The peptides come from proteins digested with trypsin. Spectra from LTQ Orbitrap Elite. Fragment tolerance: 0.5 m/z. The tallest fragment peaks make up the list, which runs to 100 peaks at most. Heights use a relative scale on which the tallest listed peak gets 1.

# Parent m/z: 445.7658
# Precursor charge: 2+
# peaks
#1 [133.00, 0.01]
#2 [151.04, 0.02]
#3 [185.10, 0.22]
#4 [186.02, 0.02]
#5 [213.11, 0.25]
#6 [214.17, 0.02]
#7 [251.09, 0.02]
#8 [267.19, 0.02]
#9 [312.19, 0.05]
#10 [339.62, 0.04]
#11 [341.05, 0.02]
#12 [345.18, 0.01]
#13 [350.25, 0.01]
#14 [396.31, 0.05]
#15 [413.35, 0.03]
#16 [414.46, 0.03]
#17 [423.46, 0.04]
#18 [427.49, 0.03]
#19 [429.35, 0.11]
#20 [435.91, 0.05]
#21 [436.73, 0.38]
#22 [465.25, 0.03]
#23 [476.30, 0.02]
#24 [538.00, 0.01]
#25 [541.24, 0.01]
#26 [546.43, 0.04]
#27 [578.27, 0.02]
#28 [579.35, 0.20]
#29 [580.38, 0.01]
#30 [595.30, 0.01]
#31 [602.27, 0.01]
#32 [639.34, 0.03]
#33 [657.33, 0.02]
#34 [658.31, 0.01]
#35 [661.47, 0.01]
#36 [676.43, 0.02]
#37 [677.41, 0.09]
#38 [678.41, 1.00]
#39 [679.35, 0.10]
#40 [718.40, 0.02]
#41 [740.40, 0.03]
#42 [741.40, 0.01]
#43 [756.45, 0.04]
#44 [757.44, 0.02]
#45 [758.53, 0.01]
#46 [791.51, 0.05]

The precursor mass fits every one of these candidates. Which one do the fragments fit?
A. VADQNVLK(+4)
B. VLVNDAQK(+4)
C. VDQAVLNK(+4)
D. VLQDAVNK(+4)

VLVNDAQK(+4), listed as B. Count of matched b and y ions: 5 for A, 12 for B, 6 for C and 8 for D.

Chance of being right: 99%
Peaks accounted for:
a2+ 185.10
b2+ 213.11
b3+ 312.19
y6++ 339.62
y3+ 350.25
y7++ 396.31
p-H2O++ 436.73
y4+ 465.25
y5+ 579.35
y5+ M+1 580.38
y6+ 678.41
y6+ M+1 679.35
b7+ 740.40
b7+ M+1 741.40
y7+ 791.51